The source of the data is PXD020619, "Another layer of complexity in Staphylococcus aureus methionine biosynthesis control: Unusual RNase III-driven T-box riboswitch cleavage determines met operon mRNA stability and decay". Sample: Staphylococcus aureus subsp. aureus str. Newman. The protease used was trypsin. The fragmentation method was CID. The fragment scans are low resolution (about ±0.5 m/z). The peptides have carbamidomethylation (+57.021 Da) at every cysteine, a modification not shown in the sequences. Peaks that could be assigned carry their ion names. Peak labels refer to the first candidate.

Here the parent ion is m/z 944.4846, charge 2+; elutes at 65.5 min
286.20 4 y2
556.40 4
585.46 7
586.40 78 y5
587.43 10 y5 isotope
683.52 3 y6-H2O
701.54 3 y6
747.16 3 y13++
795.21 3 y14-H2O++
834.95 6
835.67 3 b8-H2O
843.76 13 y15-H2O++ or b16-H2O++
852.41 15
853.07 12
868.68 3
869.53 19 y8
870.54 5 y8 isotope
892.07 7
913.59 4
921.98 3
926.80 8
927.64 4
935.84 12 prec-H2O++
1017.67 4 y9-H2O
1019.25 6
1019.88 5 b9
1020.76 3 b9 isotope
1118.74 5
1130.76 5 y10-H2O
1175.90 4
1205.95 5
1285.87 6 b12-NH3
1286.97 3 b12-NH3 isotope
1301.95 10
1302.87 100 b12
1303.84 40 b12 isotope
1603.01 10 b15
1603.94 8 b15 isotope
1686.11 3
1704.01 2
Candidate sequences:
1) AIPNMNVIR[+10.0083]PADGNETR[+10.0083] (0.90)
Formula: C65[13C]12H130N18[15N]8O26S
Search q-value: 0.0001
Organism: Staphylococcus aureus
Observed mass: 1886.955 Da
Order not shown by the fragments: A1-N4, M5-R9, P10-A11, G13-E15, T16-R17